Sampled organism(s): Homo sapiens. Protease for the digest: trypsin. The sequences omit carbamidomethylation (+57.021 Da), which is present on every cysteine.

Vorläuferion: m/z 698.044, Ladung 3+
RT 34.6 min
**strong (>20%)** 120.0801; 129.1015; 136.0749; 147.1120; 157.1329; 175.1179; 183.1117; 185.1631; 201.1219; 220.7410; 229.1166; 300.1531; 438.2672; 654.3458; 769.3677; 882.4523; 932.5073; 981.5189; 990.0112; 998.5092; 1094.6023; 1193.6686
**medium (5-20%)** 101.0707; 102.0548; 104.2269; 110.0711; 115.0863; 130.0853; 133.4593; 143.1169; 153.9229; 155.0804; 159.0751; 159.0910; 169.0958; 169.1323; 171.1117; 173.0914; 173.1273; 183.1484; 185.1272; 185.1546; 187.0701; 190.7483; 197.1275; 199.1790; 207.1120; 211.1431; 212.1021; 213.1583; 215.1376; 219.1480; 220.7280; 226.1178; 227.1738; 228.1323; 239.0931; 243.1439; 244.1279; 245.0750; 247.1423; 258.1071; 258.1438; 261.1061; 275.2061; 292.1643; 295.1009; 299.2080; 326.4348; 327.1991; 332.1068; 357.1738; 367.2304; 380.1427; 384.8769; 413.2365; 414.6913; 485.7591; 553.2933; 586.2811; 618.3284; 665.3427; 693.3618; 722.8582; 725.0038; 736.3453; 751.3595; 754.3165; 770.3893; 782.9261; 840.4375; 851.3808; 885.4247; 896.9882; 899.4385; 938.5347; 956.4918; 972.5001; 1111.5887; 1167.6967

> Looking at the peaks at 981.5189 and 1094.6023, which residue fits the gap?
The separation is 113.0834, consistent with leucine or isoleucine (L/I) at residue mass 113.0841.

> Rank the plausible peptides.
IDALN[Deamidated]ENKVLVLDTDYKK (90%) or IDALNEN[Deamidated]KVLVLDTDYKK (5%)
The fragments leave the site open.

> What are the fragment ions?
imm(E)	102.0548
y1-H2O	129.1015
y1-NH3	130.0853
imm(Y)	136.0749
y1	147.1120
int(AL-CO)	157.1329
int(DA-CO)	159.0751
int(AL)	185.1272
int(VL-CO)	185.1631
int(DA)	187.0701
a2	201.1219
int(VL)	213.1583
b2	229.1166
int(NK)	243.1439
int(N[Deamidated]E)	245.0750
y2	275.2061
int(YK)	292.1643
b3	300.1531
int(DTD)	332.1068
int(TDY)	380.1427
b4	413.2365
y3	438.2672
y4	553.2933
y5	654.3458
y6-H2O	751.3595
b7-NH3	754.3165
y6	769.3677
y13++	782.9261
y14++	840.4375
y7	882.4523
y15++	896.9882
b8	899.4385
y16++	932.5073
y8	981.5189
y17++	990.0112
b9	998.5092
y9	1094.6023
b10	1111.5887
y10	1193.6686

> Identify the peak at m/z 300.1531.
m/z: 300.1531 | Ion: b3 | Description: the first 3 residues (IDA), charge 1+

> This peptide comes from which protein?
Beta-lactoglobulin (LGB, P02754, Bos taurus), residues 100 to 117.

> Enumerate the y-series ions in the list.
y1, y2, y3, y4, y5, y6, y7, y8, y9, y10, y13, y14, y15, y16 and y17.